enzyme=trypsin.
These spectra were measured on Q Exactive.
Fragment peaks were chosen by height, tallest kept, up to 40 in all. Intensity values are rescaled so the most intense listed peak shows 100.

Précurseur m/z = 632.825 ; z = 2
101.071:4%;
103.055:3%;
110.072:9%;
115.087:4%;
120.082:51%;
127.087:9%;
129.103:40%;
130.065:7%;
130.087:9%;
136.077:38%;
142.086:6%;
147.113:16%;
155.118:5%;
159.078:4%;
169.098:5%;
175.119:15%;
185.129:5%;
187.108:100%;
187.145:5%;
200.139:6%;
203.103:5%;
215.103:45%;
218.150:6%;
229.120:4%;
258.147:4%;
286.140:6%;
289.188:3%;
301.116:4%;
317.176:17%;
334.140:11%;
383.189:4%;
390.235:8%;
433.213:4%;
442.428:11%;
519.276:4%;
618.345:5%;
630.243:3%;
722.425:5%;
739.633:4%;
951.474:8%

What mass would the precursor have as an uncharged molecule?
1263.635 Da; that is (m/z − 1.00728) times 2.

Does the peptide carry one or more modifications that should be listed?
No, there is none to report.

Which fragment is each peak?
147.113 y1 +K
218.150 y2 +A
289.188 y3 +A
390.235 y4 +T
519.276 y5 +E
618.345 y6 +V
951.474 y9 +DAF
215.103 b2 +DV
129.103 y1-H2O
130.087 y1-NH3
200.139 y2-H2O
187.108 a2
229.120 VE internal
286.140 VDA internal
334.140 DAF internal
120.082 imm. F

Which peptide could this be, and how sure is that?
{"DVVDAFVETAAK": "almost certain, 99%"}

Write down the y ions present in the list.
y1, y2, y3, y4, y5, y6 and y9.

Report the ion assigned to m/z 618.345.
The ion y6 accounts for m/z 618.345: the last 6 residues (VETAAK), charge 1+.

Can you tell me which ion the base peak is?
The ion at m/z 187.108 is a2, corresponding to the first 2 residues (DV), charge 1+, minus CO.